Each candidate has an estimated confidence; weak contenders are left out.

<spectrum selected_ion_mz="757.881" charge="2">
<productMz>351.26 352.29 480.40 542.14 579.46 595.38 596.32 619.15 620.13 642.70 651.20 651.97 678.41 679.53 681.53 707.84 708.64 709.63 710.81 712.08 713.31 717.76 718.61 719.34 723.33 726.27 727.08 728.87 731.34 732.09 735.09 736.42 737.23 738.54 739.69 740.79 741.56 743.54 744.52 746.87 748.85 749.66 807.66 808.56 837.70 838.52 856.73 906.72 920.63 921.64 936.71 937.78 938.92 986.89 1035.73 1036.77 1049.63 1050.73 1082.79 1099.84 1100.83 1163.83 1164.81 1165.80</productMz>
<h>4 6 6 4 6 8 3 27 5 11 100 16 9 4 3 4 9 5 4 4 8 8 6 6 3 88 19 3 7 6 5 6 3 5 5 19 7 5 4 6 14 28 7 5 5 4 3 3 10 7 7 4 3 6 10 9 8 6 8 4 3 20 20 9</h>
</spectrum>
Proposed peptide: TLHNELEVVEGM[Oxidation]K
Posterior probability: 0.99
Lower-ranked matches: none
Modifications: oxidation on M12
Calculated monoisotopic mass: 1513.7446 Da
Backbone bonds with an ion: 9 of 12
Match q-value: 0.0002
Neutral mass: 1513.747 Da
Order taken from the database: T1-L2, G11-K13
Labelled peaks: {"351.26": "y3+", "480.40": "y4+", "579.46": "y5+", "678.41": "y6+", "807.66": "y7+", "920.63": "y8+", "1049.63": "y9+", "1163.83": "y10+", "651.20": "y11++", "352.29": "b3+", "595.38": "b5+", "708.64": "b6+", "837.70": "b7+", "936.71": "b8+", "1035.73": "b9+", "748.85": "precursor-H2O++", "596.32": "b5+ isotope", "679.53": "y6+ isotope", "709.63": "b6+ isotope", "921.64": "y8+ isotope", "937.78": "b8+ isotope", "1036.77": "b9+ isotope", "1050.73": "y9+ isotope"}

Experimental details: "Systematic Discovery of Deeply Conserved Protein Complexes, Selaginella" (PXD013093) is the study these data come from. The sample analysed here came from Selaginella moellendorffii. Sample conditions: run type: fraction series; material: green tissue; extract: native protein extract, size exclusion chromatography; fraction: SEC fraction 12. The digesting enzyme was trypsin. Measured on Orbitrap Fusion Lumos. Expect fragment mass errors of up to 0.5 m/z.